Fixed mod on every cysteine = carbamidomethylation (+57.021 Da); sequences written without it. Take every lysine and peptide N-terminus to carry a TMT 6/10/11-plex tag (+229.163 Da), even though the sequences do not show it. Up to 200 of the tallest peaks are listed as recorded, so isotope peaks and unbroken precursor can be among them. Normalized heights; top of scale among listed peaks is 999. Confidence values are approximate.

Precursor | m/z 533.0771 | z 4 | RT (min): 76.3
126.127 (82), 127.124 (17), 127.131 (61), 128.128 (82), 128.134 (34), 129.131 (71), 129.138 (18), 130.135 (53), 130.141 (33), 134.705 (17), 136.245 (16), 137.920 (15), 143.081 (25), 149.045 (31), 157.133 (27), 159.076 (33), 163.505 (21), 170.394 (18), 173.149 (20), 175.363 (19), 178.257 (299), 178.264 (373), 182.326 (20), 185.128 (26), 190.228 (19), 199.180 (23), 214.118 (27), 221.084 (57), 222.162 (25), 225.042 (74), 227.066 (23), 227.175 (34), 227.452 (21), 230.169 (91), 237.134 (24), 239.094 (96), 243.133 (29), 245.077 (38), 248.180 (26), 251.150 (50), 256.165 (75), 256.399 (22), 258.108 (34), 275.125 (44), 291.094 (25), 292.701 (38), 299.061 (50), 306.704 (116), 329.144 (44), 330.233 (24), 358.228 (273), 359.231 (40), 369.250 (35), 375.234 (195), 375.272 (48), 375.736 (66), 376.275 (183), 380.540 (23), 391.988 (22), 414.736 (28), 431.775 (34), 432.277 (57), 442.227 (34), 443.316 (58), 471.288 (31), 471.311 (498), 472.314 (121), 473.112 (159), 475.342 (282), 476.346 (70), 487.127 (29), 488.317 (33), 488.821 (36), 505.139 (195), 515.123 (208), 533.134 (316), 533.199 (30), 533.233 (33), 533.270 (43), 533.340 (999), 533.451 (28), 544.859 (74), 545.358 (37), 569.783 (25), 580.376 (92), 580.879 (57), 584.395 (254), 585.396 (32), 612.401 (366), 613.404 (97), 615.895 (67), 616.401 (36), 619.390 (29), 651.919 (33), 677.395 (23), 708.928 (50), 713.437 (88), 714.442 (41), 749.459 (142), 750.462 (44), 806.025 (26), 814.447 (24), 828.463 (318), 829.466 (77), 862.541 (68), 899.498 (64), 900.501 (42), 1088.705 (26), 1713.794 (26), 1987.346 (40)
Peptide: QILEDAAALIIHHVK, confident
Modifications: only the fixed ones
Calculated monoisotopic mass: 2128.2774 Da
Explained intensity: 58%
Cleavages seen: 14 of 14
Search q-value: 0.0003
Protein's organism: Cricetulus griseus
Residues whose order the peaks leave open: none
What each peak is:
ion	m/z
b2	471.311
y3	612.401
b5	828.463
y2	475.342
b1	358.228
b3	584.395
y4²⁺	375.234
y1	376.275
y4	749.459
b2 isotope	472.314
y3²⁺	306.704
y3 isotope	613.404
y8²⁺	580.376
tag ion	230.169
b4	713.437
tag reporter	126.127
tag reporter	128.128
b5 isotope	829.466
AAL internal	256.165
y7²⁺	544.859
tag reporter	129.131
y2 isotope	476.346
y5	862.541
y9²⁺	615.895
y4²⁺ isotope	375.736
b6	899.498
tag reporter	127.131
a2	443.316
y8²⁺ isotope	580.879
tag reporter	130.135
IH internal	251.150
y11²⁺	708.928
HH internal	275.125
y4 isotope	750.462
DAAA internal	329.144
b6 isotope	900.501
b4 isotope	714.442
b1 isotope	359.231
ED internal	245.077
y7²⁺ isotope	545.358
y9²⁺ isotope	616.401
y6²⁺ isotope	488.821
AALI internal	369.250
tag reporter	128.134
DAA internal	258.108
IL internal	227.175
y5²⁺	431.775
tag reporter	130.141
y6²⁺	488.317
b3 isotope	585.396
LE internal	243.133
AAA internal	214.118
AL-CO internal	157.133
y7	1088.705
AL internal	185.128
AA internal	143.081
a1	330.233
HV internal	237.134
IL-CO internal	199.180
ED-H2O internal	227.066
tag reporter	129.138
tag reporter	127.124

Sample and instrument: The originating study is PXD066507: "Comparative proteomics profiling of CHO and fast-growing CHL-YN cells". Species sampled: Cricetulus griseus. Conditions of this sample: tmt channels: CHO-K1-IgG cells, CHL-YN-IgG cells, lung tissue (triplicates); fraction: 23. Digestion was done with trypsin. Instrument used: Orbitrap Fusion Lumos. Fragmentation used: HCD.